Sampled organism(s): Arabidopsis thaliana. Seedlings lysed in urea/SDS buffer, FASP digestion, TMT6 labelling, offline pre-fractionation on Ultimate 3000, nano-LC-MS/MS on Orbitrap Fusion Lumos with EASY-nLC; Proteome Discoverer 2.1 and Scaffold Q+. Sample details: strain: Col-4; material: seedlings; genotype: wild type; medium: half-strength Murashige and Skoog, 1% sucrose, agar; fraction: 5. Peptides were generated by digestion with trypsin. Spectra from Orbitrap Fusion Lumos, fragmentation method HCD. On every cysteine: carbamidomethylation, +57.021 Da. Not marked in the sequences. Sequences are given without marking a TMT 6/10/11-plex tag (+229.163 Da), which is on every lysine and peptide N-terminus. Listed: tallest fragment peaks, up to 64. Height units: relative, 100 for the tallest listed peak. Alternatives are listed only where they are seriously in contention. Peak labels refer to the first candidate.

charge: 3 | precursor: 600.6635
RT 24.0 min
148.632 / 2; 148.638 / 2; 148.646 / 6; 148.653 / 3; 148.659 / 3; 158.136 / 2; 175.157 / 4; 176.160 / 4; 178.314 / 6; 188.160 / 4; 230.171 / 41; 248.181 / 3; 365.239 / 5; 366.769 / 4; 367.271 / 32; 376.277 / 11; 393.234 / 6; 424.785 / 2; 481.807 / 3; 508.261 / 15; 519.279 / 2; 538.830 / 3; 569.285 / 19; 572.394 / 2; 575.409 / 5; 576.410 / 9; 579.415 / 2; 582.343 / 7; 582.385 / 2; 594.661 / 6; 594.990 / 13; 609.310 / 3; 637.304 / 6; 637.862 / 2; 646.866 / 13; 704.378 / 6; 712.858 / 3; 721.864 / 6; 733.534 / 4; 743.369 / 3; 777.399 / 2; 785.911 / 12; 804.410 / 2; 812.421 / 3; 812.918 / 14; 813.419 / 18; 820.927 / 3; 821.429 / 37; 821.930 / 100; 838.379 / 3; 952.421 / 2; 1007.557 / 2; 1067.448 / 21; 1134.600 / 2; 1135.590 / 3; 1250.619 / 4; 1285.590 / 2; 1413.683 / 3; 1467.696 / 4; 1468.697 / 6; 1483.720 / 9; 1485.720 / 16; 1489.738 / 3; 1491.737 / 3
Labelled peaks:
376.277	y1
733.534	y2
367.271	y2^2+
424.785	y3^2+
481.807	y4^2+
538.830	y5^2+
582.343	y6^2+
646.866	y7^2+
704.378	y8^2+
393.234	b1
508.261	b2
637.304	b3
838.379	b5
952.421	b6
1067.448	b7
712.858	b8^2+
637.862	y7-18^2+
365.239	a1
609.310	a3
594.661	precursor-18^3+
594.990	precursor-17^3+
230.171	cleaved tag
Candidates:
1. YDESNNDKK (confidence 99%)
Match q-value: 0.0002 | Order not fixed by the main ion series: none